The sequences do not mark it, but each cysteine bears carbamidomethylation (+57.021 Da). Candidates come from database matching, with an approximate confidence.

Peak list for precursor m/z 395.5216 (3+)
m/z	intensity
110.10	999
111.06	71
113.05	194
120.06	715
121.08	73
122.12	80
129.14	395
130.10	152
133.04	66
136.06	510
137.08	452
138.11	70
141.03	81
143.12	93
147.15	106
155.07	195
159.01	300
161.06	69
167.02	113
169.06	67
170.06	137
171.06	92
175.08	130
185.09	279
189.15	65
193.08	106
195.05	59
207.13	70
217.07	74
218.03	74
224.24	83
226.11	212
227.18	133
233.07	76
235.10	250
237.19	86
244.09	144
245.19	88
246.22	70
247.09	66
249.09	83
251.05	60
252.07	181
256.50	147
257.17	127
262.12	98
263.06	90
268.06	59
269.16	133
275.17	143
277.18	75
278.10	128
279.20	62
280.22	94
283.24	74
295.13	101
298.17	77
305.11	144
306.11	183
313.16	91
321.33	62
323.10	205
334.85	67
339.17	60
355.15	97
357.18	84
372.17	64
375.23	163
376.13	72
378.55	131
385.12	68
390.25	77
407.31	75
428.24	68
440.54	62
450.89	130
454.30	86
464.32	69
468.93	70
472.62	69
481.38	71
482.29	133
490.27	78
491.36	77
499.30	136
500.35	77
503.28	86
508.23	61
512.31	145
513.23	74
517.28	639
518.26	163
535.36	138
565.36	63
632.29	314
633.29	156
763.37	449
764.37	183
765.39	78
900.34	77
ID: VANHMDGFQR(+10.01)
Posterior probability: 0.99
Chemical formula: C43[13C]6H75N13[15N]4O15S
Error: -0.2 ppm
Explained intensity: 32%
Backbone bonds with an ion: 6 of 9
Species: Homo sapiens
Order taken from the database: V1-N3, G7-F8
Peak labels: 110.10 immonium H, 120.06 immonium F, 517.28 y4, 763.37 y6, 632.29 y5, 185.09 y1, 764.37 y6 M+1, 518.26 y4 M+1, 633.29 y5 M+1, 450.89 y7(2+), 257.17 a3, 143.12 a2 or b3(2+), 313.16 y2, 900.34 y7, 277.18 b5(2+), 334.85 b6(2+)

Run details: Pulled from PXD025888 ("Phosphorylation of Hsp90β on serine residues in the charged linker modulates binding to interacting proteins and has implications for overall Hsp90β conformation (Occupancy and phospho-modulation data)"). Source organism: Homo sapiens. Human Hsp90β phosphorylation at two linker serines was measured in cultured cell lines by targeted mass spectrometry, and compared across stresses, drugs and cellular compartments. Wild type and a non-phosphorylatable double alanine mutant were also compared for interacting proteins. The peptides were measured on Orbitrap Fusion. Fragment masses are of low resolution, good to about 0.5 m/z.